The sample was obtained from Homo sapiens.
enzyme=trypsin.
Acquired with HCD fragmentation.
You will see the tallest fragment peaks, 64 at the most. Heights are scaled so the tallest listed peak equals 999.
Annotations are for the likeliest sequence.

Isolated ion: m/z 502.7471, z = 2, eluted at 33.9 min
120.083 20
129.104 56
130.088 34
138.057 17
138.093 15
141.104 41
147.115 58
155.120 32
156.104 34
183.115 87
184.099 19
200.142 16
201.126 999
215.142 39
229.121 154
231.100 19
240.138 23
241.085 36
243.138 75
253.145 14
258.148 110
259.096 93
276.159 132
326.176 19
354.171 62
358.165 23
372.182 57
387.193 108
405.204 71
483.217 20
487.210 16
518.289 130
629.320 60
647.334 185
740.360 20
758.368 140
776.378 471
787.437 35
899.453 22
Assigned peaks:
129.10 y1-H2O
130.09 y1-NH3
147.12 y1
201.13 a2
215.14 LE-CO internal
229.12 b2
231.10 EE-CO internal
241.09 EE-H2O internal
243.14 LE internal
258.15 y2-H2O
259.10 EE internal
276.16 y2
354.17 LEE-H2O internal
358.17 b3
372.18 LEE internal
387.19 y3-H2O
405.20 y3
487.21 b4
518.29 y4
629.32 y5-H2O
647.33 y5
758.37 y6-H2O
776.38 y6
Peptide call: N[Deamidated]LEELEEK 99%
Modifications: deamidation on N1; Theoretical neutral mass: 1003.4710 Da; Matched intensity: 88%; Neutral mass: 1003.480 Da; Stretches of unproven order: N1-L2